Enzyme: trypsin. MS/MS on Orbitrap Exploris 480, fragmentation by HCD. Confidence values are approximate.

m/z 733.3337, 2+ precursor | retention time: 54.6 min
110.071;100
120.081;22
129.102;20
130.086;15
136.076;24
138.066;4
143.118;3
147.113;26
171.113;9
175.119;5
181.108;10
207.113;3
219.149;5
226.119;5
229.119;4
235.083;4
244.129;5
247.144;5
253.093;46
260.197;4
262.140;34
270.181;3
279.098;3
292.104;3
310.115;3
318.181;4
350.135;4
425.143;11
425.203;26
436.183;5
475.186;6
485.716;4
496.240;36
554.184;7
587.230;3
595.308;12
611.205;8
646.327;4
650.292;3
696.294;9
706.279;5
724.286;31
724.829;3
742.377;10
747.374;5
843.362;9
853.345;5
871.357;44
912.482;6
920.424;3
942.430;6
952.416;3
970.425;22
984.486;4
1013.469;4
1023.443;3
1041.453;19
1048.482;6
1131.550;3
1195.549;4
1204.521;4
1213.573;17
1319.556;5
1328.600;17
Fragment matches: Imm-H = 110.07 | Imm-F = 120.08 | y1-H2O = 129.10 | y1-NH3 = 130.09 | Imm-Y = 136.08 | int GL-CO = 143.12 | y1 = 147.11 | int GL = 171.11 | int FV-CO = 219.15 | b2-H2O = 235.08 | y2-H2O = 244.13 | int FV = 247.14 | b2 = 253.09 | y2 = 262.14 | int YD = 279.10 | b3-H2O = 292.10 | b3 = 310.12 | int GLF = 318.18 | int AYD = 350.14 | b4 = 425.14 | y3 = 425.20 | b8^2+ = 436.18 | b9^2+ = 485.72 | y4 = 496.24 | b5 = 554.18 | y5 = 595.31 | b6 = 611.21 | a7 = 696.29 | b7-H2O = 706.28 | b7 = 724.29 | y6 = 742.38 | a8 = 843.36 | b8-H2O = 853.35 | b8 = 871.36 | y8 = 912.48 | a9 = 942.43 | b9-H2O = 952.42 | b9 = 970.43 | a10 = 1013.47 | b10 = 1041.45 | b11 = 1204.52 | y11 = 1213.57 | b12 = 1319.56 | y12 = 1328.60
Peptide: HDGDEGLFVAYDK (99%)
Mods: none; Theoretical neutral mass: 1464.6521 Da; Bonds covered: 12 of 12; Measured neutral mass: 1464.653 Da